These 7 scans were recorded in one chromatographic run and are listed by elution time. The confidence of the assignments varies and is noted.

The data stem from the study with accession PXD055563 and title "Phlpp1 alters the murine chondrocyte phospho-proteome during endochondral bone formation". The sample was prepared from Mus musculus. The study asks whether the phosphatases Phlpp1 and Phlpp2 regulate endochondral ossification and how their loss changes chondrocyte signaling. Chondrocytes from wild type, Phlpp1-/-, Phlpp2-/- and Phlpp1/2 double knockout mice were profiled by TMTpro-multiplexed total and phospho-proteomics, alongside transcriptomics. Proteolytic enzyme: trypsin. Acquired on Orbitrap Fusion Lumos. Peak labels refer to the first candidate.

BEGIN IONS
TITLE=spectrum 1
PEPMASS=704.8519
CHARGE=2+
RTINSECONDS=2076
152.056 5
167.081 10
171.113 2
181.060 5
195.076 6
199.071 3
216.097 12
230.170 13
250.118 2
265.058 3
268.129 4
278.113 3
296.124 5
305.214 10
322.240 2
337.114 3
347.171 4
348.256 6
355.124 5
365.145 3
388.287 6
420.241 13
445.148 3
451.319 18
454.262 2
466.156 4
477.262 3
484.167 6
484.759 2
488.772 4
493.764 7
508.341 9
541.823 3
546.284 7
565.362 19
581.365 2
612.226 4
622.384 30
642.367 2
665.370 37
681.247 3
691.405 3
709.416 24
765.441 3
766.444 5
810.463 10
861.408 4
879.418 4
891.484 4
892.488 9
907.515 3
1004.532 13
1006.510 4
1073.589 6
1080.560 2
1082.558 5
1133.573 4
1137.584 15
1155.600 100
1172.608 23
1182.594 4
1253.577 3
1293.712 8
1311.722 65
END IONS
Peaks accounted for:
y1	451.319
b1	420.241
intact tag	305.214
b3-98	546.284
y6-98	891.484
b2	477.262
y4	765.441
y3-17	691.405
Possible peptides:
1) [TMTpro]-DGS[Phospho]GQEK[TMTpro]	probable
Cleavages seen: 4 of 6; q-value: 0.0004; From protein: Ras-related protein R-Ras2 (Rras2, P62071); Position in protein: 8-14

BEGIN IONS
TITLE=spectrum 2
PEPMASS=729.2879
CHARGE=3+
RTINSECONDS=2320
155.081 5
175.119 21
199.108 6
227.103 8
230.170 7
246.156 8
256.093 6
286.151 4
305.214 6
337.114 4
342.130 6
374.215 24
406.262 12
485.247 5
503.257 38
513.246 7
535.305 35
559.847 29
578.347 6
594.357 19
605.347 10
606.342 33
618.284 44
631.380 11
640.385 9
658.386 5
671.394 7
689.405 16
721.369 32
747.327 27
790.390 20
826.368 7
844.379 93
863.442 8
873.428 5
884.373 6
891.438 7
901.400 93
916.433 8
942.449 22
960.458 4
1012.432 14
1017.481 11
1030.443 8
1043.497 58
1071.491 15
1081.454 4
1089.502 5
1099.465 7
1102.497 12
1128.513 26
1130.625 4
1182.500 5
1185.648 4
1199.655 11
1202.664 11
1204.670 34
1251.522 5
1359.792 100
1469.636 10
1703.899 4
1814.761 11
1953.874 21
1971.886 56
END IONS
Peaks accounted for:
y7	844.379
y8	901.400
y5	618.284
y4	503.257
b2	535.305
b3	606.342
b4	721.369
y6	747.327
y3	374.215
y1	175.119
b5-98	790.390
y9-18	1012.432
b1	406.262
int PE	227.103
y9	1030.443
y7-18	826.368
b6-98	891.438
y10-98	1099.465
int PE-28	199.108
intact tag	305.214
y8-17	884.373
a3	578.347
int PED	342.130
int GP	155.081
y4-18	485.247
y2-17	286.151
Possible peptides:
1) [TMTpro]-TEADS[Phospho]TS[Phospho]EGPEDEAQR	probable
2) [TMTpro]-TEADST[Phospho]S[Phospho]EGPEDEAQR	outside chance
Too few site-determining ions to place the modification firmly.
Cleavages seen: 12 of 15; From protein: Inverted formin-2 (Inf2, Q0GNC1); Position in protein: 1168-1183

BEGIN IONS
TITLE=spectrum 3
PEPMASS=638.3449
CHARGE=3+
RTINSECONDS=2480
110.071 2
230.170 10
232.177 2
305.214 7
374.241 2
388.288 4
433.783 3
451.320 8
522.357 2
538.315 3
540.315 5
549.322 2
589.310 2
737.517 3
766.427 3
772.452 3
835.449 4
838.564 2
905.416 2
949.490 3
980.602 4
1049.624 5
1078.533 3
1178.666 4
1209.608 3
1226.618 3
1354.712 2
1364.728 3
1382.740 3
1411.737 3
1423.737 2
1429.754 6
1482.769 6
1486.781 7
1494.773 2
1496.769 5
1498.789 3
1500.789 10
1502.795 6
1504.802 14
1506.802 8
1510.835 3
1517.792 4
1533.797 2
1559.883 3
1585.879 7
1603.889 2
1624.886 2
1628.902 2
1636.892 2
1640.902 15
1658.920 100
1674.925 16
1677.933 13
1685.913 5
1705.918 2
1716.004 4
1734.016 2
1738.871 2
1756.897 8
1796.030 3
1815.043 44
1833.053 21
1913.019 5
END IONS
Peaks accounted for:
y1	451.320
intact tag	305.214
precursor	1913.019
b4-98	1049.624
y5-98	835.449
b3	980.602
b5-98	1178.666
b1	737.517
y6-98	949.490
b7-98	1364.728
y4	766.427
y7-98	1078.533
b2^2	433.783
a2	838.564
Possible peptides:
1) [TMTpro]-K[TMTpro]ENS[Phospho]EGEK[TMTpro]	probable
Cleavages seen: 5 of 7; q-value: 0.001; From protein: Peptidyl-prolyl cis-trans isomerase G (Ppig, A2AR02); Position in protein: 653-660

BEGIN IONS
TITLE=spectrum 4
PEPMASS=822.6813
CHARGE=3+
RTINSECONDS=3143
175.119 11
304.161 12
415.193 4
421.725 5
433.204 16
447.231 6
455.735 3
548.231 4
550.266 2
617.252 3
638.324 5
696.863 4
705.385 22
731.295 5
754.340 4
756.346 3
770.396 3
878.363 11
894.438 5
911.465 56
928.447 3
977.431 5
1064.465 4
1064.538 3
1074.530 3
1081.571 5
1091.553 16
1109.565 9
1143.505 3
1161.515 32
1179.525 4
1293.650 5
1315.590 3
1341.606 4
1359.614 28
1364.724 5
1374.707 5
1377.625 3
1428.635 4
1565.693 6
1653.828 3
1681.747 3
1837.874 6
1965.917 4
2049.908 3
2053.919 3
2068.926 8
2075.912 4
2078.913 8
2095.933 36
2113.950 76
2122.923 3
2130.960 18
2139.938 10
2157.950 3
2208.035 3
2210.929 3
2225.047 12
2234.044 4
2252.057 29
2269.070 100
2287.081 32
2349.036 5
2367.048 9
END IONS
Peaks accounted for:
b5-98	911.465
y10-98	1161.515
y12-98	1359.614
b3	705.385
y3	433.204
y2	304.161
y1	175.119
y7-98	878.363
b7-98	1109.565
b4^2	421.725
y6-98	731.295
y8-98	977.431
b9-98	1293.650
y9-98	1064.465
b10-98^2	696.863
y4	548.231
y3-18	415.193
b12-98	1653.828
y5-98	617.252
b11-98^2	770.396
Possible peptides:
1) [TMTpro]-ERDHS[Phospho]PTPSVFNS[Phospho]DEER	secure
Cleavages seen: 6 of 16; From protein: Pre-mRNA 3'-end-processing factor FIP1 (Fip1l1, Q9D824); Position in protein: 475-491

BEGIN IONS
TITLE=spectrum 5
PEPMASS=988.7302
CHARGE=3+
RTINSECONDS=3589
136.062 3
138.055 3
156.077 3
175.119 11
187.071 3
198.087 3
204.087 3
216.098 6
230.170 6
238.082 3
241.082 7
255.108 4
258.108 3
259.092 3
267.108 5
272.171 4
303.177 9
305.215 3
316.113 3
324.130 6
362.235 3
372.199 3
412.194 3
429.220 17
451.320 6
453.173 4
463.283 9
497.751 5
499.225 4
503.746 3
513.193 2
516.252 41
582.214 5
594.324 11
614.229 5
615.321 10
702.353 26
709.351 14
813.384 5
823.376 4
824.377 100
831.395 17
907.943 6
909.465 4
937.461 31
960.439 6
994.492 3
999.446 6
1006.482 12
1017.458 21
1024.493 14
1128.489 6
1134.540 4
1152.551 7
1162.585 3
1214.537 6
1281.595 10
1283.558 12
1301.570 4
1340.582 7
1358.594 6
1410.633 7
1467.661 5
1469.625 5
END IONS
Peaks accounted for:
b5	824.377
y5-98	516.252
b6	937.461
y7-98	702.353
y10-98	1017.458
y4-98	429.220
y8-98	831.395
b7	1024.493
b4	709.351
b7-18	1006.482
y1	175.119
b3	594.324
y6-98	615.321
b9	1281.595
b2	463.283
y2	303.177
b8	1152.551
int EE-18	241.082
b10	1410.633
int SQ	216.098
y9-98	960.439
b11	1467.661
y5	614.229
a6	909.465
b8-18	1134.540
intact tag	305.215
int EG	187.071
int QE	258.108
b1	362.235
int SQ-18	198.087
y3-98	372.199
int EE	259.092
int EEG	316.113
Possible peptides:
1) [TMTpro]-GTMDDISQEEGSS[Phospho]QGEESVSGS[Phospho]QR	uncertain
2) [TMTpro]-GTMDDISQEEGS[Phospho]SQGEESVSGS[Phospho]QR	uncertain
Too few site-determining ions to place the modification firmly.
From protein: Structural maintenance of chromosomes protein 1A (Smc1a, Q9CU62); Position in protein: 945-968

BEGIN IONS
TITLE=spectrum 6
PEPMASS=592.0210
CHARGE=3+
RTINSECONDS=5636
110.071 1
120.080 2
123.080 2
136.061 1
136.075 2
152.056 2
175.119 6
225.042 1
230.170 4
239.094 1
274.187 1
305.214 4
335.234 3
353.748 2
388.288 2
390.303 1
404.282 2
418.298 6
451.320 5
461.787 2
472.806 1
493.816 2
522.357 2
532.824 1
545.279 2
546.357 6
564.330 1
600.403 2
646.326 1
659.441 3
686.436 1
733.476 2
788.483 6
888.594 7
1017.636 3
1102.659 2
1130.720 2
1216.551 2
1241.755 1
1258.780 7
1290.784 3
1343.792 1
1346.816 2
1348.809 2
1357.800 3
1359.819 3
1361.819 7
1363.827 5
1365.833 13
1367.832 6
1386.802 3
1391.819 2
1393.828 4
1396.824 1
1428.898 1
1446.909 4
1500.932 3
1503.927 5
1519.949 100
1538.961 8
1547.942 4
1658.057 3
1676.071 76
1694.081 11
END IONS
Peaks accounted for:
y5-98	888.594
y8-98	1258.780
y1	175.119
b2	546.357
b1	418.298
b4	788.483
intact tag	305.214
y6-98	1017.636
b3	659.441
y7-98	1130.720
y3^2	353.748
y2	274.187
a1	390.303
Possible peptides:
1) [TMTpro]-LQLELS[Phospho]K[TMTpro]VR	probable
Cleavages seen: 7 of 8; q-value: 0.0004; From protein: Prelamin-A/C (Lmna, P48678); Position in protein: 102-110

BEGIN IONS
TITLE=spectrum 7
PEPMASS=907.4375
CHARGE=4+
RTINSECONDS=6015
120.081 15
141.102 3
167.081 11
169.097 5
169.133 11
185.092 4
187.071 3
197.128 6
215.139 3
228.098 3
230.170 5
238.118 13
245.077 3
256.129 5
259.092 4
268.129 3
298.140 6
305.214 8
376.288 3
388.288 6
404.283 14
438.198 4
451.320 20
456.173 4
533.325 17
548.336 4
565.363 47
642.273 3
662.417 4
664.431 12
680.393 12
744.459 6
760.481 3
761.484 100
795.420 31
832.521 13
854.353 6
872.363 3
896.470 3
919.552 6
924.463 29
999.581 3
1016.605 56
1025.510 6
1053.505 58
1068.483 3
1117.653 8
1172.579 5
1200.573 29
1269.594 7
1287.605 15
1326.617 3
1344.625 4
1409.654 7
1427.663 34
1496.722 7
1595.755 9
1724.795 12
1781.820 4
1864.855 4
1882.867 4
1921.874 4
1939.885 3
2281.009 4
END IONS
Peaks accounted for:
y4	761.484
b6	1053.505
y7	1016.605
y2	565.363
b10-98	1427.663
b4	795.420
b7	1200.573
b5	924.463
y1	451.320
b2	533.325
b8	1287.605
imm. F	120.081
b1	404.283
y5	832.521
int PSA-18	238.118
b13-98	1724.795
y3	664.431
b3	680.393
int PS-18	167.081
int PV-28	169.133
b12-98	1595.755
y8	1117.653
intact tag	305.214
b8-18	1269.594
int PV	197.128
a6	1025.510
int PAE	298.140
y6	919.552
y4-17	744.459
int PA	169.097
int PSA	256.129
a7	1172.579
b9	1344.625
b14-98	1781.820
int EE	259.092
b15-98	1882.867
y2-17	548.336
int PS	185.092
b16-98	1939.885
b9-18	1326.617
a5	896.470
y7-17	999.581
int TL	215.139
int EG	187.071
int PA-28	141.102
int DE	245.077
a1	376.288
Possible peptides:
1) [TMTpro]-VEFDEEFSGT[Phospho]PAEGTGEETLTPSAPVNK[TMTpro]	secure
Cleavages seen: 17 of 27; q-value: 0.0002; From protein: DNA topoisomerase 2-beta (Top2b, Q64511); Position in protein: 1260-1287